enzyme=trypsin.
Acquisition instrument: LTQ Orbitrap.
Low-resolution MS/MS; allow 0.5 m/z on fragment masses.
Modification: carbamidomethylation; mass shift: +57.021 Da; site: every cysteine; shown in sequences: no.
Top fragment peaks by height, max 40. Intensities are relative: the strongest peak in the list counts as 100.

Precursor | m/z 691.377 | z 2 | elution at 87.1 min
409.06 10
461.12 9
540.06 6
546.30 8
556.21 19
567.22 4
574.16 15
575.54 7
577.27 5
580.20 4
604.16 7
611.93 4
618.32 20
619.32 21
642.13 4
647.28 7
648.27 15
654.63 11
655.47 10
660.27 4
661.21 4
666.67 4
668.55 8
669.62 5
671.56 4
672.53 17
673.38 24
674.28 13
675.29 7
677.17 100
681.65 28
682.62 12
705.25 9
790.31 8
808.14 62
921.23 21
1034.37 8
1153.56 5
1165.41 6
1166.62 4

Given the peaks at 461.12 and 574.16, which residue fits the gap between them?
gap=113.04; residue=leucine or isoleucine (L/I); residue mass=113.08

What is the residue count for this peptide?
12 residues.

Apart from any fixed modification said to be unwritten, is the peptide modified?
Yes (a heavy SILAC label on R12).

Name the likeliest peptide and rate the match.
FTVLLMPNGPMR[+6.0201]
How sure: 99%

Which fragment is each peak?
y6 677.17, y7 808.14, y8 921.23, b5-H2O 556.21, b5 574.16, y3 409.06, b4 461.12, b6 705.25, y9 1034.37, a5 546.30, y6-NH3 660.27, y5 580.20, y10++ 567.22

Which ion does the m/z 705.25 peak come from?
That peak, m/z 705.25, is b6: the first 6 residues (FTVLLM), charge 1+.

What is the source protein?
Proliferation-associated protein 2G4 (Pa2g4, P50580), residues 321 to 332.